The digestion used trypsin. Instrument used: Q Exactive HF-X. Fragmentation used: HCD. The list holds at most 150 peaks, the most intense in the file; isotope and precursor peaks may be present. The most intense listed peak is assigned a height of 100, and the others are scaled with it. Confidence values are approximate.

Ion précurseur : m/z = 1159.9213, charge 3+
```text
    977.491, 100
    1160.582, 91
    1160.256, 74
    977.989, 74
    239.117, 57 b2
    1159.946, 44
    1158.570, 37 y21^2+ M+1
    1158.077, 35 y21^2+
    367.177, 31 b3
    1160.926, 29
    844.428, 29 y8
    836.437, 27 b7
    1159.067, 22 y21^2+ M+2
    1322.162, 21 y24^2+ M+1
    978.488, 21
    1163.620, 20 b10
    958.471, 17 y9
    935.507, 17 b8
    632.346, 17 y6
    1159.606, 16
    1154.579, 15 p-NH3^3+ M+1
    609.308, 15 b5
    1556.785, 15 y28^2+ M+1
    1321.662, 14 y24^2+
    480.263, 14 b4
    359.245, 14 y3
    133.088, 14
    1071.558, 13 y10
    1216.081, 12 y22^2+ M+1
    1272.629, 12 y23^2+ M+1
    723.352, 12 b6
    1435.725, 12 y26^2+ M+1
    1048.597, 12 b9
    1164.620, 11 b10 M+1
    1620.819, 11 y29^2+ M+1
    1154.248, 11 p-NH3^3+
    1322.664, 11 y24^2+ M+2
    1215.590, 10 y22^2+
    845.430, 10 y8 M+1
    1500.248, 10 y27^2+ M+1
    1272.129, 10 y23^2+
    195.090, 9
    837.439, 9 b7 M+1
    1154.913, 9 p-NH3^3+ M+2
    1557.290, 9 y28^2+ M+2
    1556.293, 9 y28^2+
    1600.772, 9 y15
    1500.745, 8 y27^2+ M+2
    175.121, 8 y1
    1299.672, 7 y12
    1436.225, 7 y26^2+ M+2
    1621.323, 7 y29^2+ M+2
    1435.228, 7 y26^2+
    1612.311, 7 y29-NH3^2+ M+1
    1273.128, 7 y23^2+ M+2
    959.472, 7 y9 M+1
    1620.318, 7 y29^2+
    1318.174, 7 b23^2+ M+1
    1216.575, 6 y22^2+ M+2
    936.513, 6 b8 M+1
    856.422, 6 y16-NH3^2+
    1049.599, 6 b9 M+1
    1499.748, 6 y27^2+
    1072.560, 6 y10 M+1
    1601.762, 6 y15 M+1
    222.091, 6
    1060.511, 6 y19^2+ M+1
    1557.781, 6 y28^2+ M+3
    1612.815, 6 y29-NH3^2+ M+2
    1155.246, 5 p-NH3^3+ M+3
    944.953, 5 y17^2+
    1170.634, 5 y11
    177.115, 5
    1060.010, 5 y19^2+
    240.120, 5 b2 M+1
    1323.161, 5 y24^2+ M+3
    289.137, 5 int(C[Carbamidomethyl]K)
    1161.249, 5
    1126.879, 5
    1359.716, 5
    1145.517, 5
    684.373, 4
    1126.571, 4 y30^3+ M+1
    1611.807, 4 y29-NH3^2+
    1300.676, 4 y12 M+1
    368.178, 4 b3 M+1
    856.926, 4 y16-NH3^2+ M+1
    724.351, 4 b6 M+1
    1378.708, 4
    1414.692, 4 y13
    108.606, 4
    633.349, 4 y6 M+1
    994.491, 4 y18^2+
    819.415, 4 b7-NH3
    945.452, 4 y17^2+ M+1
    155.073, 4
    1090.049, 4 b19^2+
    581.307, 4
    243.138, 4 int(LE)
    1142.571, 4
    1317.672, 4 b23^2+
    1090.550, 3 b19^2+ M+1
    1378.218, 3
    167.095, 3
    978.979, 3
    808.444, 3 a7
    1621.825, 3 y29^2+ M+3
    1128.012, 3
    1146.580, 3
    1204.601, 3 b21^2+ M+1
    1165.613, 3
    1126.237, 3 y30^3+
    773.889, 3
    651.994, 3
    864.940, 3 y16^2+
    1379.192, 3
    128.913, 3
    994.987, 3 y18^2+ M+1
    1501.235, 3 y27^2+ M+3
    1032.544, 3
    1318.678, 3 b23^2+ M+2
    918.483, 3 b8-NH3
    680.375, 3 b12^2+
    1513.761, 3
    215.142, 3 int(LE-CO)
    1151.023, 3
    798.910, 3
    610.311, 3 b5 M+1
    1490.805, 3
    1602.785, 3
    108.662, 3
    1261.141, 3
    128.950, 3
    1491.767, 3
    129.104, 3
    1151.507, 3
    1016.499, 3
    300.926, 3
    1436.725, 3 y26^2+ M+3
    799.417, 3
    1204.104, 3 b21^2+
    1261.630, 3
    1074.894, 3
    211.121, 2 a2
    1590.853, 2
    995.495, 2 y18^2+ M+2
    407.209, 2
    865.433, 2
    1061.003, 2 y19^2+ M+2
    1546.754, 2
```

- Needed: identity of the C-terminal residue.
  R, arginine.

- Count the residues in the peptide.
  Residue count: 31.

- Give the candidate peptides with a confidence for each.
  {"THQLENIVIDPVMVC[Carbamidomethyl]KGEDEVLNPDSADALR": "99%"}